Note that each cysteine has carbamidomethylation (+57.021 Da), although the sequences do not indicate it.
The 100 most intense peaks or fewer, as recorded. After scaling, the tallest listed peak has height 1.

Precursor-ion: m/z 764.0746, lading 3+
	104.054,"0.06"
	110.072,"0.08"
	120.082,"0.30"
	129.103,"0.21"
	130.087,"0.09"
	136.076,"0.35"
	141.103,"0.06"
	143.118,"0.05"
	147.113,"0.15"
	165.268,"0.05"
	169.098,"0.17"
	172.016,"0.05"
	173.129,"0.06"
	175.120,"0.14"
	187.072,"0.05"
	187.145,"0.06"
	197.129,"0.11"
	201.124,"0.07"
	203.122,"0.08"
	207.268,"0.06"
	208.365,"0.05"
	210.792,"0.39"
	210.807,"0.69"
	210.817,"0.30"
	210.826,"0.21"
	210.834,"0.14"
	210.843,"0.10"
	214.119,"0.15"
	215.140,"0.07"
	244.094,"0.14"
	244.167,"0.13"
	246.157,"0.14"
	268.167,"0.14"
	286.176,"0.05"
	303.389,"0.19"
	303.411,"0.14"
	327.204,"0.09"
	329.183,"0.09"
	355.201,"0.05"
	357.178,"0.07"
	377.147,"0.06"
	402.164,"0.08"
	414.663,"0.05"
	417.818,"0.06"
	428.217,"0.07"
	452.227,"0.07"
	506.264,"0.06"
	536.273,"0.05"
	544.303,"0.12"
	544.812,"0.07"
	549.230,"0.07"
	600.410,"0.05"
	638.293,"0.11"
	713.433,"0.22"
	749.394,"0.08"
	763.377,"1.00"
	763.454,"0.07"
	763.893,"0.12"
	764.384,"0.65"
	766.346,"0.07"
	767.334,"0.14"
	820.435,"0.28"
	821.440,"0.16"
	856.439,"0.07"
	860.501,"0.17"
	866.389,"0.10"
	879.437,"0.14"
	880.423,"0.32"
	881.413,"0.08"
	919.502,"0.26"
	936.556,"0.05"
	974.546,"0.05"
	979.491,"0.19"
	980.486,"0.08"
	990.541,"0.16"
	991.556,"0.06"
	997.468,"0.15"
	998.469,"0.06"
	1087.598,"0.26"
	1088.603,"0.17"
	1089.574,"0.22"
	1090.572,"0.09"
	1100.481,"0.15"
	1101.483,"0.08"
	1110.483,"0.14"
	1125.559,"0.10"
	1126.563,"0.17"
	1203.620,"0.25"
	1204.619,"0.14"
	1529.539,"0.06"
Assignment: LRALSTAFNDNPAVASRPFDK - 99%
PTMs: none
Theoretical neutral mass: 2289.1866 Da
Error: +6.7 ppm
Cleavages seen: 11 of 20
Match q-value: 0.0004
Stretches of unproven order: L1-A7, S16-R17, P18-D20
Assigned peaks:
* 120.082 = imm(F)
* 129.103 = y(1)-H2O
* 130.087 = y(1)-NH3
* 147.113 = y(1)
* 268.167 = int. PAV
* 329.183 = int. AVAS
* 377.147 = int. FND
* 506.264 = y(4)
* 544.303 = y(10)(2+)
* 713.433 = b(7)
* 749.394 = y(6)
* 820.435 = y(7)
* 821.440 = y(7) iso1
* 860.501 = b(8)
* 919.502 = y(8)
* 974.546 = b(9)
* 990.541 = y(9)
* 1087.598 = y(10)
* 1088.603 = y(10) iso1
* 1089.574 = b(10)
* 1090.572 = b(10) iso1
* 1203.620 = b(11)
* 1204.619 = b(11) iso1

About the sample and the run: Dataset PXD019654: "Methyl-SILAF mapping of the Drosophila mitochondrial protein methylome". Biological source: Drosophila melanogaster. Digestion protease: trypsin. The method of fragmentation was HCD.